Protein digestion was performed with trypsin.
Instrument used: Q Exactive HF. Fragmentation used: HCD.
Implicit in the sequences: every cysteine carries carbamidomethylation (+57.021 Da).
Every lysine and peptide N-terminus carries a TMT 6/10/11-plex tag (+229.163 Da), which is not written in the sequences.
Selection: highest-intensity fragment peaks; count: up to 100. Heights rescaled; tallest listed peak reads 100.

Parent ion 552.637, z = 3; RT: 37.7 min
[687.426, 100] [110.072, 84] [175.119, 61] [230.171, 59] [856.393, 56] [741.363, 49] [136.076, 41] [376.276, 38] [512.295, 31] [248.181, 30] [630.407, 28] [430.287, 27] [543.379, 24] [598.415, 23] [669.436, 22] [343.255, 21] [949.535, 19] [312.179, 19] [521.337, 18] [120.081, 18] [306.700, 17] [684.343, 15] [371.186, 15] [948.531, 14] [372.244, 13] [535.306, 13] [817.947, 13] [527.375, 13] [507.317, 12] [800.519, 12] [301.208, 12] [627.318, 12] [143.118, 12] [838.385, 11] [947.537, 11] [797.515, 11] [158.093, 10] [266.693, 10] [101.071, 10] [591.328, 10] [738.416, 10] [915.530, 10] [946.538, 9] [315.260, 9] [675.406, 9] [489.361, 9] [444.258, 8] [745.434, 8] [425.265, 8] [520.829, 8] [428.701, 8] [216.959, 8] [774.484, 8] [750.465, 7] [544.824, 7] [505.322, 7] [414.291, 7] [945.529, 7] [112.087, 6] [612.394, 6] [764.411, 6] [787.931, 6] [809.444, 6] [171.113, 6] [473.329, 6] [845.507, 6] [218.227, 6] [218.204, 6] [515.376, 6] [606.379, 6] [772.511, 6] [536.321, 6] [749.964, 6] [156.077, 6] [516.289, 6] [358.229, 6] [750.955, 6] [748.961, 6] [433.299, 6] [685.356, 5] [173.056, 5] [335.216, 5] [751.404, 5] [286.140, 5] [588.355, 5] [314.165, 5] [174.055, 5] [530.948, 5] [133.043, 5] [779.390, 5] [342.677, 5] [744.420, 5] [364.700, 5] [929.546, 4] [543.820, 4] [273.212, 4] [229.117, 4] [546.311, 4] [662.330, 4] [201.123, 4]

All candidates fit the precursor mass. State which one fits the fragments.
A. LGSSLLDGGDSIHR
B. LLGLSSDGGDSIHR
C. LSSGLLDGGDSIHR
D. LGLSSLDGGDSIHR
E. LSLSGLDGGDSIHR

Result: E, LSLSGLDGGDSIHR. b and y ions matched to peaks: 16 for A, 15 for B, 17 for C, 16 for D and 19 for E.

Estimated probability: 0.99
Explained peaks: 175.119 [y(1)], 312.179 [y(2)], 425.265 [y(3)], 512.295 [y(4)], 627.318 [y(5)], 314.165 [y(5)++], 684.343 [y(6)], 342.677 [y(6)++], 741.363 [y(7)], 371.186 [y(7)++], 856.393 [y(8)], 428.701 [y(8)++], 343.255 [b(1)], 430.287 [b(2)], 543.379 [b(3)], 630.407 [b(4)], 687.426 [b(5)], 800.519 [b(6)], 915.530 [b(7)], 158.093 [y(1)-NH3], 838.385 [y(8)-H2O], 612.394 [b(4)-H2O], 315.260 [a(1)], 515.376 [a(3)], 772.511 [a(6)], 143.118 [int GL-CO], 171.113 [int GL], 173.056 [int DG], 201.123 [int SL], 229.117 [int LD], 286.140 [int GLD], 110.072 [imm(H)], 112.087 [imm(R-NH3)], 230.171 [tag ion]